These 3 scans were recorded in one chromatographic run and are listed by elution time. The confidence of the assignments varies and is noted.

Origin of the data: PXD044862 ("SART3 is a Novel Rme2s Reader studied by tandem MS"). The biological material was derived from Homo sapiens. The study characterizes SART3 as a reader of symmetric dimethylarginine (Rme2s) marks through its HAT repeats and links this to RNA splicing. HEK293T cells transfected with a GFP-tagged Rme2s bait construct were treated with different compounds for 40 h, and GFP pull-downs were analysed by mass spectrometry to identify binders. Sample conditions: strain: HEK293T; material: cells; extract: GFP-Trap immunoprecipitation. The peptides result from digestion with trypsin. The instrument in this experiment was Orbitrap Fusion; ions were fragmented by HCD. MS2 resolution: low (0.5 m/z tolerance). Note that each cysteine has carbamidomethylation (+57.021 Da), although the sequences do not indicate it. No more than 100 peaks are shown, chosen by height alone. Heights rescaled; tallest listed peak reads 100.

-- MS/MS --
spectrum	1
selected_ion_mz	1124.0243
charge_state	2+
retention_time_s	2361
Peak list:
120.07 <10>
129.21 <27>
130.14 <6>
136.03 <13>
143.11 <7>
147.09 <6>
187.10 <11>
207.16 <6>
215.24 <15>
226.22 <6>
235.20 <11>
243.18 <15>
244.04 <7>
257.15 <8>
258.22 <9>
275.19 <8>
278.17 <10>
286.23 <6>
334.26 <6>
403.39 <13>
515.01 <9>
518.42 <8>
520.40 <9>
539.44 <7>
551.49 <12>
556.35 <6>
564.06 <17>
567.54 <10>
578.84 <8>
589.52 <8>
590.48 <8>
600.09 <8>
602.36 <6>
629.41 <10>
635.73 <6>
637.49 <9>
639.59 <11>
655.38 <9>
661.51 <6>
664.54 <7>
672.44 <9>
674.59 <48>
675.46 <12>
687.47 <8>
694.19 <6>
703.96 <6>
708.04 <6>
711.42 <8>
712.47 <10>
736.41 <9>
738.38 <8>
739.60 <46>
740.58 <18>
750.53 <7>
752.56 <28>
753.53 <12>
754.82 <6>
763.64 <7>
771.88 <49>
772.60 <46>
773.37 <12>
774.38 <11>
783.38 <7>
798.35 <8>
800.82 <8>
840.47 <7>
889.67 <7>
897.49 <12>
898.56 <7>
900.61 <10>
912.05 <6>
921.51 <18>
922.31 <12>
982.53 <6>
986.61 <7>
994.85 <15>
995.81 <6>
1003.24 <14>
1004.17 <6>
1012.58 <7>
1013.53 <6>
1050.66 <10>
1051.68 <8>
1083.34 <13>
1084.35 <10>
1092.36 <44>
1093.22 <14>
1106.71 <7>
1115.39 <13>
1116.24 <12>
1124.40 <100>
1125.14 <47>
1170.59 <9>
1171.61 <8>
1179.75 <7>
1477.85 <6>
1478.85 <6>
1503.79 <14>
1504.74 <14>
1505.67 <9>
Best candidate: LEYNYN[Deamidated]SHNVYIM[Oxidation]ADKQK
Est. probability: 0.85
Competing matches: LEYNYNSHN[Deamidated]VYIM[Oxidation]ADKQK (confidence 0.10)
Positional isomers that this scan does not fully resolve.
Chemical formula: C99H147N25O33S; Matched intensity: 17%; Bond coverage: 12 of 17; Source protein: Green fluorescent protein (GFP, P42212); Location: 141-158; Order not shown by the fragments: L1-E2, Y5-N6, S7-N9, Y11-I12
Peaks accounted for under the best match: 147.09 y1 +K, 275.19 y2 +Q, 403.39 y3 +K, 518.42 y4 +D, 589.52 y5 +A, 736.41 y6 +M[Oxidation], 1012.58 y8 +YI, 556.35 y9²⁺ +V, 921.51 y15²⁺, 1003.24 y16²⁺ +Y, 243.18 b2 +LE, 520.40 b4 +YN, 798.35 b6 +YN[Deamidated], 129.21 y1-H2O, 257.15 y2-H2O, 258.22 y2-NH3, 215.24 a2, 655.38 a5, 136.03 imm(Y)

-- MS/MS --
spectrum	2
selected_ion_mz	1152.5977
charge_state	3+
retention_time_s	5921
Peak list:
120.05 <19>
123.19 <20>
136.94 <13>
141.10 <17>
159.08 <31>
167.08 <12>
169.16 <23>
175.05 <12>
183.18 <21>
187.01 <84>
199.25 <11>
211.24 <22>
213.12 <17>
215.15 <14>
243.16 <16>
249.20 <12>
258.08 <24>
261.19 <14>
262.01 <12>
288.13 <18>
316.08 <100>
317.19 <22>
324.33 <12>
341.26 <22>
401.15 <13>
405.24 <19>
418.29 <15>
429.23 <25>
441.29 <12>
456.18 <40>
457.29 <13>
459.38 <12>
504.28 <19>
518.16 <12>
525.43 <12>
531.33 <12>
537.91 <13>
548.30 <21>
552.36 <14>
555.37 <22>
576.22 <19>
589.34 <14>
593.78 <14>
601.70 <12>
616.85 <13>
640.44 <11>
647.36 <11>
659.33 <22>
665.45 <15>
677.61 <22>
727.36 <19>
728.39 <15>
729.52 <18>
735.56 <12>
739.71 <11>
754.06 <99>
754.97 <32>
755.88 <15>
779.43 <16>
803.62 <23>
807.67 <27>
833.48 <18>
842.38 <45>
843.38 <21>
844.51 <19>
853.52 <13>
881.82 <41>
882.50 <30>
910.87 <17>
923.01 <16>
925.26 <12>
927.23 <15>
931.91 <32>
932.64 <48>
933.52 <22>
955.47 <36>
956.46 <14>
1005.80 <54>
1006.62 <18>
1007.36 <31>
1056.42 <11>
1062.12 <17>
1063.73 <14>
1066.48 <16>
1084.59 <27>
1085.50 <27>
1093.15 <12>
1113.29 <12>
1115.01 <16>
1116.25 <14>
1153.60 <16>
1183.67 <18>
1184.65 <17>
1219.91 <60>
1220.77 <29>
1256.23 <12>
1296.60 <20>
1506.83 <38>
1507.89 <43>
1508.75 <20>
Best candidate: KWDQFYSEVLGRPTTLSETMAKADIWLIR with an M+1 precursor
Est. probability: 0.30
Competing matches: none
Peaks accounted for: 175.05 y1 +R, 288.13 y2 +I, 401.15 y3 +L, 925.26 y16²⁺, 955.47 b7, 1084.59 b8 +E, 1183.67 b9 +V, 1296.60 b10 +L, 677.61 b11²⁺ +G, 1066.48 b8-H2O, 120.05 imm(F), 159.08 imm(W), 956.46 b7 isotope, 1184.65 b9 isotope

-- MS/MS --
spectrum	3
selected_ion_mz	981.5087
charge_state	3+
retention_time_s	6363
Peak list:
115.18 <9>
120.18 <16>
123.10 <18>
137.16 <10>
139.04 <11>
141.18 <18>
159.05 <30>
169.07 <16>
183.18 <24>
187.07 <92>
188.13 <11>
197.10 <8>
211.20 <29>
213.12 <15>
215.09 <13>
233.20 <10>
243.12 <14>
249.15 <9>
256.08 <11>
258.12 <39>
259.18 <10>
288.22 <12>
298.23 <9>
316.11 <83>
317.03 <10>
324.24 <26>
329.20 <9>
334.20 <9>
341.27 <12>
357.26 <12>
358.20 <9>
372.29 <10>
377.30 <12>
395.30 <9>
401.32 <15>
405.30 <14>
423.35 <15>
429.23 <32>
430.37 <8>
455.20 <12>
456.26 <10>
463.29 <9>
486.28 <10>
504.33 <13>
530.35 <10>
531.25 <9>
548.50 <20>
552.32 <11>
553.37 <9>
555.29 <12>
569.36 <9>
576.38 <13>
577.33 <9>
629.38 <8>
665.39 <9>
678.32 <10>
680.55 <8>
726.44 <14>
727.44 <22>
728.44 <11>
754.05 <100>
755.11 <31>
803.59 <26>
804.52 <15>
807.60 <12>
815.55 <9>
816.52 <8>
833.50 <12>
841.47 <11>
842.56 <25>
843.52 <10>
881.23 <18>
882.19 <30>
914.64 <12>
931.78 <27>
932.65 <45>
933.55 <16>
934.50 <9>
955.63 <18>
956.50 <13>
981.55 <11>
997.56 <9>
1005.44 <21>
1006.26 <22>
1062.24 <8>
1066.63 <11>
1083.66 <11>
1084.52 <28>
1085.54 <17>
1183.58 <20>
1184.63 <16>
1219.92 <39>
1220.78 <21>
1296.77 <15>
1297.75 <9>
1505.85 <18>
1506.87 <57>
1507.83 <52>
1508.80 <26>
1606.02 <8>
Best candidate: no peptide assigned